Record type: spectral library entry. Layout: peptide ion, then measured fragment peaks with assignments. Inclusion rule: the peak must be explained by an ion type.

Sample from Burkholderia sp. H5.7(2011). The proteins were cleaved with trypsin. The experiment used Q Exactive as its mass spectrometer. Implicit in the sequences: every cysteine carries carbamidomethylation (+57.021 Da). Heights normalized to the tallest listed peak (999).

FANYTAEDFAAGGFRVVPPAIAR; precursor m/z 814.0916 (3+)
175.119 120 y1
185.128 16 int(AI)
186.088 32 int(AN)
191.118 233 a2
219.113 266 b2
250.119 179 int(NY-CO)
278.114 60 int(NY)
333.156 300 b3
349.153 21 int(ANY)
361.150 21 int(NYT-H2O)
379.162 24 int(NYT)
405.179 21 int(DFAA)
468.225 85 a4
496.221 22 b4
607.352 27 y6-NH3
620.367 67 y12++
624.384 117 y6
655.887 89 y13++
691.411 91 y14++
764.943 378 y15++
808.413 20 parent-NH3+++
822.459 290 y16++
877.971 31 y17-H2O++
878.462 55 y17-NH3++
886.979 418 y17++
922.497 741 y18++
964.011 77 y19-H2O++
973.021 999 y19++
1045.538 51 y20-H2O++
1054.554 342 y20++
1103.056 60 y21-NH3++
1111.579 225 y21++
1147.102 52 y22++
Conf.: 99%

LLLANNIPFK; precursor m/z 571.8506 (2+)
84.081 61 imm. K-NH3
86.097 999 imm. L/I
87.056 16 imm. N
120.081 71 imm. F
129.102 82 y1-H2O
130.086 38 y1-NH3
147.112 64 y1
157.133 124 int(LA-CO)
185.129 79 int(LA)
186.087 13 int(AN)
199.180 608 a2
217.134 39 int(PF-CO)
227.175 366 b2
229.092 35 int(NN)
245.128 48 int(PF)
294.182 39 y2
299.171 17 int(LAN)
300.130 45 int(ANN)
340.259 17 b3
342.177 13 int(NNI)
373.224 35 y3-H2O
391.233 485 y3
413.214 82 int(LANN)
504.319 31 y4
618.357 16 y5
622.356 18 b6-NH3
732.403 123 y6
803.441 261 y7
916.523 332 y8
1029.604 45 y9
Conf.: 99%